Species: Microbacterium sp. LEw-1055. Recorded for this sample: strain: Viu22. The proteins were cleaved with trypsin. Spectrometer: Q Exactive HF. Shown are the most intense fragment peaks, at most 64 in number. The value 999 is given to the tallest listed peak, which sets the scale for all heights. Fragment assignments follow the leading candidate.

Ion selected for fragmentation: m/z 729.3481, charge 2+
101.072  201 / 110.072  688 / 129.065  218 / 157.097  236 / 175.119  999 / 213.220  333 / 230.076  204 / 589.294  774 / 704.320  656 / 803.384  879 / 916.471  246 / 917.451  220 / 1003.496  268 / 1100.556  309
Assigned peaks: a2 101.07, b2 129.07, y1 175.12, int. DGG 230.08, y5 589.29, y6 704.32, y7 803.38, y8 916.47, y9 1003.50, y10 1100.56
Assignment: GADGGPSLVDEAVDR (secure)
Modified residues: none
Error: +1.5 ppm
Neutral mass: 1456.682 Da
Residues whose order the peaks leave open: G1-A2, D3-G5, E11-D14